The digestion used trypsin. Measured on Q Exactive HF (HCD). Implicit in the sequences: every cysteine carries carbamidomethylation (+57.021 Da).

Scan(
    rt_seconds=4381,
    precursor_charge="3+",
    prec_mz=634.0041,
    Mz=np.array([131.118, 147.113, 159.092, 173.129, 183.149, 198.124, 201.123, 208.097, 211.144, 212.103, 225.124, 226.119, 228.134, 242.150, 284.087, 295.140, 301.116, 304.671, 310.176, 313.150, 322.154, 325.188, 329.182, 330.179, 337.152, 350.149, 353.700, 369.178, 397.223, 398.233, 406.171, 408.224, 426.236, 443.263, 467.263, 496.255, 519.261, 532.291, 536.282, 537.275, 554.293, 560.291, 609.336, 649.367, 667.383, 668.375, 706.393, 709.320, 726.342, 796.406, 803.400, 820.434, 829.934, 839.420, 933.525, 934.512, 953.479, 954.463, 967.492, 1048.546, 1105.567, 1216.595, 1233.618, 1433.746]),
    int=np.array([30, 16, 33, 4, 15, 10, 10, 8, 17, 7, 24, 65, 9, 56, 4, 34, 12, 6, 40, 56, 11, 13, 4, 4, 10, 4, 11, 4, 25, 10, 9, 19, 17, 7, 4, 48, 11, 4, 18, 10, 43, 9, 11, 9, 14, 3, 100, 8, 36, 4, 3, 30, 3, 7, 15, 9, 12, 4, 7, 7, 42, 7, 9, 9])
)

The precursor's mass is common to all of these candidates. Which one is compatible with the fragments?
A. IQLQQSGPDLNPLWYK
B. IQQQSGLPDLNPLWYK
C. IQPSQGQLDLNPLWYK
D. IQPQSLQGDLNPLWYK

It is D, IQPQSLQGDLNPLWYK. How many b and y ions match? 13 for A, 13 for B, 15 for C and 18 for D.

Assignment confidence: confident
Annotation: 147.113 -> y1, 159.092 -> imm. W, 173.129 -> SL-CO internal, 183.149 -> PL-CO internal, 198.124 -> QP-CO internal, 201.123 -> SL internal, 211.144 -> PL internal, 212.103 -> NP internal, 225.124 -> b2-NH3, 226.119 -> QP internal, 228.134 -> LN internal, 242.150 -> b2, 295.140 -> PQS-H2O internal, 301.116 -> QGD internal, 310.176 -> y2, 313.150 -> PQS internal, 322.154 -> WY-CO internal, 325.188 -> LNP internal, 329.182 -> QSL internal, 350.149 -> WY internal, 353.700 -> y5++, 397.223 -> PLW internal, 426.236 -> PQSL internal, 467.263 -> b4, 496.255 -> y3, 536.282 -> b5-H2O, 554.293 -> b5, 560.291 -> PLWY internal, 609.336 -> y4, 649.367 -> b6-H2O, 667.383 -> b6, 706.393 -> y5, 820.434 -> y6, 829.934 -> y14++, 933.525 -> y7, 967.492 -> b9, 1048.546 -> y8, 1105.567 -> y9, 1216.595 -> y10-NH3, 1233.618 -> y10, 1433.746 -> y12